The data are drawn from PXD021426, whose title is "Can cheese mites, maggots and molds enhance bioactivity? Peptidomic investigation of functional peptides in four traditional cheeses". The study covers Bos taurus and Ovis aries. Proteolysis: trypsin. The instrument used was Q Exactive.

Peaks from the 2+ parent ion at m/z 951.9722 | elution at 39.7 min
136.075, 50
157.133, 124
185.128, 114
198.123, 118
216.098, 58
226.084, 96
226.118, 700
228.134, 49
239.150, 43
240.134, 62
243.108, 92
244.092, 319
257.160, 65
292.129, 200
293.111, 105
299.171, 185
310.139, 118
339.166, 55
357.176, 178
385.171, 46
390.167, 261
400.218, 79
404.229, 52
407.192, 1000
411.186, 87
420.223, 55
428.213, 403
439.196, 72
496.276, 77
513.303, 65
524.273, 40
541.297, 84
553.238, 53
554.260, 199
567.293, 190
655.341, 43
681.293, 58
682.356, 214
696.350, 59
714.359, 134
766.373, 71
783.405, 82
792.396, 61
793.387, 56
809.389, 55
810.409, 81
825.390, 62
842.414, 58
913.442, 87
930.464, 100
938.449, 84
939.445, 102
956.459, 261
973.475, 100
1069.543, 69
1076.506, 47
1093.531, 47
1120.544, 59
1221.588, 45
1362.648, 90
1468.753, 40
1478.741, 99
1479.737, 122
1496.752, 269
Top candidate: ALNEINQFYQKFPQY (prob. 99%)
Elemental formula: C90H127N21O25; Monoisotopic mass: 1901.9312 Da; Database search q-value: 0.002; Measured neutral mass: 1901.930 Da; Cleavage: one end was not made by the enzyme; Residues whose order the peaks leave open: A1-L2, Q14-Y15
Matched peaks:
mz,ion
136.075,Imm-Y
157.133,a2
185.128,b2
198.123,PQ-CO internal
216.098,NE-CO internal
226.118,PQ internal
228.134,LN internal
243.108,NQ internal
244.092,NE internal
257.160,QK internal
292.129,y2-H2O
293.111,y2-NH3
299.171,b3
310.139,y2
339.166,LNE-H2O internal
357.176,LNE internal
390.167,y3-NH3
400.218,a4
404.229,QKF internal
407.192,y3
411.186,b4-NH3
420.223,YQK internal
428.213,b4
439.196,QFY internal
513.303,a5
524.273,b5-NH3
541.297,b5
553.238,NQFY internal
554.260,y4
567.293,FYQK internal
655.341,b6
682.356,y5
766.373,b7-NH3
783.405,b7
793.387,y6-NH3
810.409,y6
913.442,b8-NH3
930.464,b8
973.475,y7
1076.506,b9-NH3
1093.531,b9
1120.544,y8
1221.588,b10
1362.648,y10
1468.753,a12
1478.741,b12-H2O
1479.737,b12-H2O 13C
1496.752,b12